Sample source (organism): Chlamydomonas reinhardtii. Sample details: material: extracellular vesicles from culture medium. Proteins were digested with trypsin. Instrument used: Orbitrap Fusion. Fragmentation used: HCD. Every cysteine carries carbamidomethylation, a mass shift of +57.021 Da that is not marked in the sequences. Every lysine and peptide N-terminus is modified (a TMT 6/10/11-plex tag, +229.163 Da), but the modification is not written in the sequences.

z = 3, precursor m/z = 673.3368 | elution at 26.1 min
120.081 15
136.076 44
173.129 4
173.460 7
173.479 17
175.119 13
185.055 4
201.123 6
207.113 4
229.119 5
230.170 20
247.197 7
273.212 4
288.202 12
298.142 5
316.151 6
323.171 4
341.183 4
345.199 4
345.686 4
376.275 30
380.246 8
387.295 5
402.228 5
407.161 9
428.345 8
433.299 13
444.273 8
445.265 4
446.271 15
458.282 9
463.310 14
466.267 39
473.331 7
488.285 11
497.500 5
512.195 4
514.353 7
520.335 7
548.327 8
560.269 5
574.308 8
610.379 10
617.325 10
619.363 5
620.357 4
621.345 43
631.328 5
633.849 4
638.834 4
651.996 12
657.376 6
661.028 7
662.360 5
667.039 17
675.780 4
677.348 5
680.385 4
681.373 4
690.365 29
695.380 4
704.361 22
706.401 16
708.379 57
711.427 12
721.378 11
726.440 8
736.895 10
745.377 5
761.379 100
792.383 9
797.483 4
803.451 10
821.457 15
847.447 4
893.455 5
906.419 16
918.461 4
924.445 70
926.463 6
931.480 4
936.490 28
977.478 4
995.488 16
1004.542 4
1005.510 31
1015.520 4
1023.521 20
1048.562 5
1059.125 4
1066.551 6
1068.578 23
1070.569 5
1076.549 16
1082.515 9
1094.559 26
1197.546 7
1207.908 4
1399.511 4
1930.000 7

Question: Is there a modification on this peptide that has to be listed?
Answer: No.

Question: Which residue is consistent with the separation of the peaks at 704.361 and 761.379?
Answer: Delta = 57.018; match: glycine (G) (residue mass 57.021).

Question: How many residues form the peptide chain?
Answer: It has 16 residues.

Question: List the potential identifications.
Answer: DLYSLDSAYGSEAELR
Reliability: 0.99
Next best: none in contention

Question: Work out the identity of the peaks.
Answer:
761.379,y7
924.445,y8
708.379,b4
136.076,immonium Y
621.345,b3
1005.510,b7-18
690.365,b4-18
936.490,b6
1094.559,b8
704.361,y6
230.170,intact tag
1023.521,b7
1076.549,b8-18
995.488,y9
821.457,b5
175.119,y1
288.202,y2
488.285,y4
617.325,y5
803.451,b5-18
1082.515,y10
458.282,b2
1197.546,y11
201.123,internal SL
316.151,internal SLD
229.119,internal LD
298.142,internal SLD-18
977.478,y9-18
680.385,a4
345.199,b1
173.129,internal SL-28

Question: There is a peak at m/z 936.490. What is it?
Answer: The ion b6 gives the peak at m/z 936.490; it corresponds to the first 6 residues (DLYSLD), charge 1+.